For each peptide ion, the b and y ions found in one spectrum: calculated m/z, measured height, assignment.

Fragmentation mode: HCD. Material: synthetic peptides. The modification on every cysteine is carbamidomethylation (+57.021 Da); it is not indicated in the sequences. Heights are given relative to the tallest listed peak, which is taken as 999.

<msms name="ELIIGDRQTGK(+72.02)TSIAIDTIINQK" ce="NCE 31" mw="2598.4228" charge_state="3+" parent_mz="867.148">
<masses>147.11 243.13 275.17 356.22 389.21 399.23 469.30 502.30 526.32 615.38 641.35 642.35 692.88 736.39 828.45 831.46 925.51 944.54 1015.58 1026.56 1037.56 1049.57 1066.07 1083.58 1122.61 1128.66 1179.16 1215.69 1283.70 1316.74 1384.74 1471.78 1573.88 1584.86</masses>
<heights>90 999 169 471 329 32 41 393 22 39 23 89 5 45 33 398 87 382 499 74 15 32 86 88 229 51 24 104 51 61 19 39 9 5</heights>
<annotation>"y1" "b2" "y2" "b3" "y3" "b7++" "b4" "y4" "b5" "y5" "b6" "b11++" "b12++" "b13++" "b15++" "y7" "b8" "y8" "y9" "b9" "y18++" "b19++" "y19++" "b10" "y20++" "y10" "y21++" "y11" "b11" "y12" "b12" "b13" "y14" "b14"</annotation>
</msms>

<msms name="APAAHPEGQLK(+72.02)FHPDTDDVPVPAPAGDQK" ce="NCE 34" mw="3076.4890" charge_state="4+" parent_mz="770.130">
<masses>147.11 169.10 240.13 275.17 308.16 311.17 343.68 366.18 390.20 392.20 447.22 448.23 490.26 518.26 545.28 586.81 615.31 667.31 674.33 686.35 705.35 728.87 731.35 783.40 834.91 859.41 882.47 885.43 942.95 972.49 979.52 1000.46 1050.00 1098.52 1148.06 1172.61 1319.67 1456.73</masses>
<heights>48 210 79 93 148 41 15 20 15 240 84 339 10 58 11 15 817 21 19 115 29 61 10 999 43 23 40 13 54 24 84 810 522 19 43 70 70 164</heights>
<annotation>"y1" "b2" "b3" "y2" "y6++" "b4" "y7++" "b8++" "y3" "y8++" "y4" "b5" "y10++" "y5" "b6" "b11++" "y6" "b18+++" "b7" "y7" "y14++" "b13++" "b8" "y8" "b15++" "b9" "y9" "b16++" "b17++" "b10" "y10" "b18++" "b19++" "b20++" "b21++" "b11" "b12" "b13"</annotation>
</msms>

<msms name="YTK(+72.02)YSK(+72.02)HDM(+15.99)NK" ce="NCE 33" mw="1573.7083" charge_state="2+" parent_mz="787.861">
<masses>147.11 261.16 265.12 408.19 465.23 523.22 555.75 584.27 628.30 655.81 660.28 706.33 860.39 947.43 1052.50 1110.49 1167.53 1310.60 1411.65</masses>
<heights>159 197 197 391 550 384 108 46 75 544 565 412 202 819 84 999 169 269 56</heights>
<annotation>"y1" "y2" "b2" "y3" "b3" "y4" "y8++" "b8++" "b4" "y9++" "y5" "y10++" "y6" "y7" "b7" "y8" "b8" "y9" "y10"</annotation>
</msms>

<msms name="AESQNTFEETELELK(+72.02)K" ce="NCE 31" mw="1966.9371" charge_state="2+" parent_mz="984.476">
<masses>147.11 201.09 288.12 347.23 416.18 460.31 530.22 589.36 631.27 669.35 702.44 831.48 907.38 932.53 1061.57 1137.47 1190.62 1337.68 1438.73 1508.64 1552.77 1621.72</masses>
<heights>898 999 382 939 28 891 269 245 157 70 315 386 29 188 79 72 712 579 185 38 63 82</heights>
<annotation>"y1" "b2" "b3" "y2" "b4" "y3" "b5" "y4" "b6" "y10++" "y5" "y6" "b8" "y7" "y8" "b10" "y9" "y10" "y11" "b13" "y12" "b14"</annotation>
</msms>

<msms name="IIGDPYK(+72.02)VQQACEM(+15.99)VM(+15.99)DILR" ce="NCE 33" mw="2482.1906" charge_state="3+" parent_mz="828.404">
<masses>175.12 227.18 284.20 288.20 399.22 401.29 430.23 455.23 516.31 643.34 659.34 663.35 762.42 859.46 909.45 910.93 958.52 1038.50 1086.58 1214.64</masses>
<heights>999 663 126 579 334 384 213 67 546 83 204 619 509 575 352 72 382 450 204 99</heights>
<annotation>"y1" "b2" "b3" "y2" "b4" "y3" "b7++" "y7++" "y4" "b11++" "b6" "y5" "y6" "b7" "y7" "b15++" "b8" "y8" "b9" "b10"</annotation>
</msms>

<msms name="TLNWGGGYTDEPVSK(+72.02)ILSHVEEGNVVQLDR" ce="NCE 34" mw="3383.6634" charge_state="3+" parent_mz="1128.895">
<masses>175.12 215.14 290.15 329.18 900.49 1029.53 1096.09 1158.57 1160.61 1257.64 1394.70 1481.73 1594.82</masses>
<heights>999 316 93 302 102 127 139 583 131 233 255 169 148</heights>
<annotation>"y1" "b2" "y2" "b3" "y8" "y9" "y19++" "y10" "y20++" "y11" "y12" "y13" "y14"</annotation>
</msms>

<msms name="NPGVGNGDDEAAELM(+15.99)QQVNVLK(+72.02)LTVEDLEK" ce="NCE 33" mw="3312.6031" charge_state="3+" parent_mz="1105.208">
<masses>147.11 212.10 269.12 276.16 368.19 389.24 425.21 504.27 633.31 732.38 833.43 946.51 955.38 1026.41 1146.63 1226.49 1259.71 1472.82 1571.89</masses>
<heights>421 450 404 550 303 335 471 439 627 804 851 999 424 537 844 667 905 426 427</heights>
<annotation>"y1" "b2" "b3" "y2" "b4" "y3" "b5" "y4" "y5" "y6" "y7" "y8" "b10" "b11" "y9" "b13" "y10" "y12" "y13"</annotation>
</msms>

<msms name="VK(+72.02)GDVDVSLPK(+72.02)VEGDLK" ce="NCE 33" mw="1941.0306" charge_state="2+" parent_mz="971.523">
<masses>147.11 260.20 300.19 357.21 375.22 432.25 472.24 561.29 571.31 660.36 686.34 785.40 793.42 860.47 957.53 1070.61 1157.64 1256.71 1371.74 1470.81 1585.83 1642.85</masses>
<heights>71 120 471 92 12 135 306 194 42 164 139 25 19 77 999 172 381 124 200 75 27 189</heights>
<annotation>"y1" "y2" "b2" "b3" "y3" "y4" "b4" "y5" "b5" "y6" "b6" "b7" "y14++" "y7" "y8" "y9" "y10" "y11" "y12" "y13" "y14" "y15"</annotation>
</msms>

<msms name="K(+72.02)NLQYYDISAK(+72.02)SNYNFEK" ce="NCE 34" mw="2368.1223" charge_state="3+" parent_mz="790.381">
<masses>147.11 276.16 315.17 423.22 428.25 537.27 551.26 556.31 599.29 700.33 719.37 814.37 882.44 901.41 997.46 1101.52 1110.55 1172.56 1197.58 1259.59 1268.62 1372.67</masses>
<heights>175 145 407 213 411 289 122 393 25 221 405 257 109 999 440 385 74 261 29 361 26 33</heights>
<annotation>"y1" "y2" "b2" "y3" "b3" "y4" "y8++" "b4" "b9++" "y5" "b5" "y6" "b6" "y7" "b7" "y8" "b8" "y9" "b9" "y10" "b10" "y11"</annotation>
</msms>

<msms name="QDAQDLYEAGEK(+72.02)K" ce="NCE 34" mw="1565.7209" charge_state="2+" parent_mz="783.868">
<masses>147.11 244.09 315.13 347.23 476.27 533.29 604.33 733.37 896.44 1124.55 1252.61</masses>
<heights>721 663 515 999 178 507 609 543 755 557 178</heights>
<annotation>"y1" "b2" "b3" "y2" "y3" "y4" "y5" "y6" "y7" "y9" "y10"</annotation>
</msms>

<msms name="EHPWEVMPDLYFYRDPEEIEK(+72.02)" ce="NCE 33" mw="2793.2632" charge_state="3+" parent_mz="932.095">
<masses>110.07 267.11 364.16 679.28 778.35 816.40 837.41 909.39 931.43 943.45 1008.97 1058.50 1087.53 1123.02 1250.59 1264.59 1397.66 1560.72 1673.81 1788.83 1885.89</masses>
<heights>273 999 90 34 72 258 85 63 30 195 59 40 55 53 43 53 120 72 62 38 298</heights>
<annotation>"y1++" "b2" "b3" "b5" "b6" "y6" "y12++" "b7" "y7" "y14++" "y15++" "y16++" "y8" "y17++" "y9" "y19++" "y10" "y11" "y12" "y13" "y14"</annotation>
</msms>

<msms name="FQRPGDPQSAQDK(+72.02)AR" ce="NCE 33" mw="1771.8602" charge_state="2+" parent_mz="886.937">
<masses>175.12 276.13 432.24 446.27 529.29 671.32 701.34 847.43 926.45 1072.54 1212.58 1327.60 1341.64 1497.74 1625.80</masses>
<heights>131 45 104 186 20 36 949 27 20 999 14 98 97 32 59</heights>
<annotation>"y1" "b2" "b3" "y3" "b4" "y12++" "b6" "y7" "b8" "y9" "b11" "b12" "y12" "y13" "y14"</annotation>
</msms>

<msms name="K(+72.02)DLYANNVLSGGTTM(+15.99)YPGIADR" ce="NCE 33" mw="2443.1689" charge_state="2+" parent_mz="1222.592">
<masses>175.12 290.15 361.18 531.29 628.34 791.40</masses>
<heights>574 100 284 342 999 293</heights>
<annotation>"y1" "y2" "y3" "y5" "y6" "y7"</annotation>
</msms>

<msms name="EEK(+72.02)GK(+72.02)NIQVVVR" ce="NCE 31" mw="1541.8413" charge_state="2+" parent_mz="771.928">
<masses>175.12 259.09 274.19 373.26 459.21 472.32 536.27 600.38 635.34 642.89 713.47 827.51 830.39 1027.63 1084.65</masses>
<heights>999 52 113 797 250 168 47 339 61 229 282 498 58 81 204</heights>
<annotation>"y1" "b2" "y2" "y3" "b3" "y4" "b8++" "y5" "b10++" "y10++" "y6" "y7" "b6" "y8" "y9"</annotation>
</msms>